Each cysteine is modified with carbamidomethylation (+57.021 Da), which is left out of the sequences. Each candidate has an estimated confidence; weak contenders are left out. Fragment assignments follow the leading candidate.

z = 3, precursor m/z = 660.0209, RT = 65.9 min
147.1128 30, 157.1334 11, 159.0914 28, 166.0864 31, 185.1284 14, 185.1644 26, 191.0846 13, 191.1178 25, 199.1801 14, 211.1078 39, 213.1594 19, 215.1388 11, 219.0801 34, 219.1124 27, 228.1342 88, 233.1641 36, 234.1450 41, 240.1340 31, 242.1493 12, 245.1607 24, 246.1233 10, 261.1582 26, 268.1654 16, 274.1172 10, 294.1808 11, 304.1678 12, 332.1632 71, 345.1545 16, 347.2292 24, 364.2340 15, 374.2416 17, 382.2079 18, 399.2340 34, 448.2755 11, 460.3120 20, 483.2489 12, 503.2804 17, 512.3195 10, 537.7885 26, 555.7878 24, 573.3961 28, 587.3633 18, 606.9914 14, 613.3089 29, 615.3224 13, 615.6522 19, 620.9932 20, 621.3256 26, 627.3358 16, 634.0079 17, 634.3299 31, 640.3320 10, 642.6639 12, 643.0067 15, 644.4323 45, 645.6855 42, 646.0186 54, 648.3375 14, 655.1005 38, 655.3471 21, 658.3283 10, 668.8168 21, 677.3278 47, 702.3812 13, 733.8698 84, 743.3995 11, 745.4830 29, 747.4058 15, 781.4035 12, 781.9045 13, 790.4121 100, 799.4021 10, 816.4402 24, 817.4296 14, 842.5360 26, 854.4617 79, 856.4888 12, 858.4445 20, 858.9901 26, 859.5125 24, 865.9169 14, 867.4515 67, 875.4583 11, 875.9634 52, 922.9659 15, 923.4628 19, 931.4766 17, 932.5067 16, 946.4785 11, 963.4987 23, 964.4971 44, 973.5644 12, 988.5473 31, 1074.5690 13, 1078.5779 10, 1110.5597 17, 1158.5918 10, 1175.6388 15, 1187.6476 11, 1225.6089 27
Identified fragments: 147.11 = y1 +K | 261.16 = y2 +N | 374.24 = y3 +L | 702.38 = y6 +GRD | 816.44 = y7 +N | 963.50 = y8 +F | 1110.56 = y9 +F | 555.79 = y9²⁺ | 1225.61 = y10 +D | 613.31 = y10²⁺ | 677.33 = y11²⁺ +Q | 733.87 = y12²⁺ +L | 790.41 = y13²⁺ +L | 875.96 = y14²⁺ +K(carb) | 228.13 = b2 +VQ | 399.23 = b3 +K(carb) | 512.32 = b4 +L | 799.40 = y7-NH3 | 946.48 = y8-NH3 | 668.82 = y11-NH3²⁺ | 781.40 = y13-H2O²⁺ | 781.90 = y13-NH3²⁺ | 867.45 = y14-NH3²⁺ | 931.48 = y15-NH3²⁺ | 211.11 = b2-NH3 | 382.21 = b3-NH3 | 191.12 = b3-H2O²⁺
Proposed peptides:
* VQK(carb)LLQDFFNGRDLNK | 0.90
Theoretical neutral mass: 1977.0432 Da | Share of listed intensity explained: 36% | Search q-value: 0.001 | From protein: Heat shock 70 kDa protein 1A (HSPA1A, P0DMV8) | Position in protein: 346-361 | Measured neutral mass: 1977.041 Da

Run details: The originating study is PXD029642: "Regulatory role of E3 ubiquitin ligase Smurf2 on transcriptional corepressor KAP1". Sample: Homo sapiens. The study asks how the E3 ubiquitin ligase SMURF2 binds, ubiquitinates and regulates the transcriptional corepressor KAP1. FLAG-KAP1 was co-expressed in HEK293T cells with wild-type SMURF2, catalytically inactive SMURF2 (CG) or an empty MYC vector. FLAG-KAP1 complexes were immunoprecipitated and analysed by mass spectrometry to define the KAP1 interactome and its ubiquitination. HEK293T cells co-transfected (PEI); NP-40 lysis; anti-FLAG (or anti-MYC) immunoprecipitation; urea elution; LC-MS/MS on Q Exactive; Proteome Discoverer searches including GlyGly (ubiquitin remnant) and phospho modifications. Sample details: strain: HEK293T; material: cells; genotype: FLAG-KAP1 overexpression. Proteins were proteolysed with trypsin. MS instrument: Q Exactive | fragmentation: HCD.